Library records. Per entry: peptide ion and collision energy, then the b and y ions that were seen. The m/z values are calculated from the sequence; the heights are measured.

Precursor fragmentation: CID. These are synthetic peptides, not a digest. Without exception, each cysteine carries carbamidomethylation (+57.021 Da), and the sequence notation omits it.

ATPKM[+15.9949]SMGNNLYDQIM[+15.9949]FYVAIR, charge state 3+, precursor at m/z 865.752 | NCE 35
288.203 : 12 <y2>
316.657 : 2 <b6 2+>
359.240 : 37 <y3>
410.688 : 2 <b8 2+>
458.309 : 33 <y4>
467.710 : 3 <b9 2+>
514.784 : 4 <y8 2+>
524.731 : 6 <b10 2+>
545.275 : 5 <b5>
578.813 : 8 <y9 2+>
581.273 : 22 <b11 2+>
621.372 : 31 <y5>
632.307 : 5 <b6>
636.326 : 13 <y10 2+>
662.805 : 14 <b12 2+>
717.858 : 18 <y11 2+>
720.318 : 20 <b13 2+>
763.348 : 11 <b7>
768.440 : 47 <y6>
774.400 : 10 <y12 2+>
784.348 : 54 <b14 2+>
820.369 : 11 <b8>
831.421 : 8 <y13 2+>
840.890 : 80 <b15 2+>
888.443 : 5 <y14 2+>
914.407 : 18 <b16 2+>
915.476 : 100 <y7>
916.954 : 62 <y15 2+>
934.412 : 8 <b9>
987.942 : 26 <b17 2+>
1025.990 : 5 <y17 2+>
1028.560 : 38 <y8>
1048.455 : 9 <b10>
1069.473 : 28 <b18 2+>
1099.508 : 7 <y18 2+>
1119.007 : 48 <b19 2+>
1154.526 : 39 <b20 2+>
1156.618 : 23 <y9>
1161.539 : 19 <b11>
1163.555 : 10 <y19 2+>
1211.068 : 49 <b21 2+>
1212.081 : 55 <y20 2+>
1262.605 : 3 <y21 2+>
1271.645 : 38 <y10>
1324.602 : 14 <b12>
1434.709 : 22 <y11>
1439.629 : 7 <b13>
1547.793 : 2 <y12>
1567.688 : 4 <b14>
1680.772 : 4 <b15>

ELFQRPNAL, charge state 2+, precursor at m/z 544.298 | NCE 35
203.139 : 10 <y2>
243.134 : 18 <b2>
317.182 : 1 <y3>
349.701 : 5 <y6 2+>
390.202 : 10 <b3>
414.235 : 100 <y4>
423.235 : 65 <y7 2+>
443.233 : 3 <b7 2+>
478.751 : 67 <b8 2+>
479.777 : 26 <y8 2+>
518.261 : 16 <b4>
570.336 : 89 <y5>
674.362 : 26 <b5>
698.394 : 48 <y6>
771.415 : 1 <b6>
845.463 : 50 <y7>
885.458 : 4 <b7>
956.495 : 4 <b8>
958.547 : 1 <y8>

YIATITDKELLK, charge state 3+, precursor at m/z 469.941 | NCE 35
277.155 : 9 <b2>
530.816 : 2 <y9 2+>
566.335 : 100 <y10 2+>
622.877 : 8 <y11 2+>

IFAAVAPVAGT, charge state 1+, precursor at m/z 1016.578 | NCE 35
403.234 : 2 <b4>
444.245 : 62 <y5>
502.302 : 4 <b5>
515.282 : 32 <y6>
573.340 : 29 <b6>
614.351 : 6 <y7>
670.392 : 14 <b7>
685.388 : 5 <y8>
756.425 : 7 <y9>
769.461 : 47 <b8>
840.498 : 100 <b9>
897.519 : 75 <b10>
903.493 : 2 <y10>

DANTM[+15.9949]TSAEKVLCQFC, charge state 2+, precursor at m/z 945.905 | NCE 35
326.117 : 18 <y2>
402.162 : 4 <b4>
454.175 : 12 <y3>
549.197 : 8 <b5>
614.206 : 52 <y4>
639.306 : 1 <b12 2+>
650.245 : 3 <b6>
719.321 : 6 <b13 2+>
727.290 : 26 <y5>
737.277 : 3 <b7>
783.350 : 21 <b14 2+>
795.852 : 5 <y13 2+>
808.314 : 4 <b8>
826.359 : 15 <y6>
852.873 : 3 <y14 2+>
856.885 : 100 <b15 2+>
888.392 : 6 <y15 2+>
937.357 : 2 <b9>
954.454 : 14 <y7>
1065.452 : 9 <b10>
1083.496 : 15 <y8>
1154.533 : 9 <y9>
1164.520 : 43 <b11>
1241.565 : 14 <y10>
1277.604 : 90 <b12>
1342.613 : 9 <y11>
1437.635 : 30 <b13>
1489.648 : 3 <y12>
1565.693 : 28 <b14>
1712.762 : 3 <b15>

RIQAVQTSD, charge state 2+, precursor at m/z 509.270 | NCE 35
221.077 : 17 <y2>
270.192 : 2 <b2>
322.124 : 32 <y3>
348.711 : 2 <b6 2+>
398.251 : 14 <b3>
399.235 : 17 <b7 2+>
442.751 : 42 <b8 2+>
450.183 : 75 <y4>
469.288 : 9 <b4>
549.251 : 6 <y5>
568.357 : 100 <b5>
620.289 : 9 <y6>
696.415 : 60 <b6>
748.347 : 3 <y7>
797.463 : 38 <b7>
884.495 : 5 <b8>

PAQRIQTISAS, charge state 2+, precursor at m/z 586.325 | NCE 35
177.087 : 1 <y2>
264.119 : 14 <y3>
283.674 : 2 <b5 2+>
297.156 : 5 <b3>
347.703 : 14 <b6 2+>
377.203 : 9 <y4>
398.227 : 28 <b7 2+>
438.251 : 2 <y8 2+>
453.257 : 10 <b4>
454.769 : 37 <b8 2+>
478.251 : 18 <y5>
498.285 : 55 <b9 2+>
502.280 : 10 <y9 2+>
533.804 : 77 <b10 2+>
566.341 : 16 <b5>
606.309 : 5 <y6>
694.399 : 57 <b6>
719.393 : 2 <y7>
795.447 : 27 <b7>
875.495 : 4 <y8>
908.531 : 100 <b8>
995.563 : 11 <b9>
1003.553 : 9 <y9>
1066.600 : 1 <b10>
1074.590 : 2 <y10>

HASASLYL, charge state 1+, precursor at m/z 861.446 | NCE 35
295.165 : 1 <y2>
296.135 : 3 <b3>
367.172 : 5 <b4>
408.249 : 3 <y3>
454.204 : 7 <b5>
495.281 : 1 <y4>
567.289 : 56 <b6>
653.350 : 5 <y6>
724.388 : 2 <y7>
730.352 : 100 <b7>

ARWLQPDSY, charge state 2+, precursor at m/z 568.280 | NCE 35
182.081 : 3 <y1>
269.113 : 4 <y2>
477.743 : 13 <b8 2+>
481.193 : 86 <y4>
527.309 : 13 <b4>
609.251 : 10 <y5>
655.367 : 100 <b5>
867.447 : 5 <b7>
908.415 : 2 <y7>
954.479 : 5 <b8>